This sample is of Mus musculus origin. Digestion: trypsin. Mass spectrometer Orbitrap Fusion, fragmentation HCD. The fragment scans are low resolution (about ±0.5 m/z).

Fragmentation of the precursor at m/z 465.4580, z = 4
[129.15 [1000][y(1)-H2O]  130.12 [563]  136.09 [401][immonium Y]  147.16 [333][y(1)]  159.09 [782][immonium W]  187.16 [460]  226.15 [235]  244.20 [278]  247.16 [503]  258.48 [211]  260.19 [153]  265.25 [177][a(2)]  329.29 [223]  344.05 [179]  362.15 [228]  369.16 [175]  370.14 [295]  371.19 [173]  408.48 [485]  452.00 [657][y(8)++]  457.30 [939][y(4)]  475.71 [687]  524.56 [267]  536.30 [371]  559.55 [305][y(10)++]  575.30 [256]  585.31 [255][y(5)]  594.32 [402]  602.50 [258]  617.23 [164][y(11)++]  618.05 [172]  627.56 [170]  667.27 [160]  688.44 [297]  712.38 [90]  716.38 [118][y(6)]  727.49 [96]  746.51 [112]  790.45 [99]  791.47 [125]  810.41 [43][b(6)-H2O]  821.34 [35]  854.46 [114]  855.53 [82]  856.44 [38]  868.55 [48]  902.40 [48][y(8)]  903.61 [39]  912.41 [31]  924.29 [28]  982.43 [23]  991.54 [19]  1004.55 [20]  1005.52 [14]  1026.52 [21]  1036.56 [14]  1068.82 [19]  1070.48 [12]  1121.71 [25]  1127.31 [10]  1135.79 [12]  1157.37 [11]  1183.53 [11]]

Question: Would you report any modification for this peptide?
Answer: Affirmative: oxidation on M4.

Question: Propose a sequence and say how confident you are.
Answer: EYWM[+15.9949]DSEGEMKPGRK - 0.99

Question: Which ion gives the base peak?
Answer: The peak at m/z 129.15 comes from y(1)-H2O, that is, the last residue (K), charge 1+ after loss of water.

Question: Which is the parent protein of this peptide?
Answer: Activated RNA polymerase II transcriptional coactivator p15 (Sub1, P11031), residues 87 to 101.

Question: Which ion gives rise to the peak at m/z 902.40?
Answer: The annotation at m/z 902.40 is y(8), which stands for the last 8 residues (GEMKPGRK), charge 1+.

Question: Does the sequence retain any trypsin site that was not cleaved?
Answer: Uncut after R14; total 1.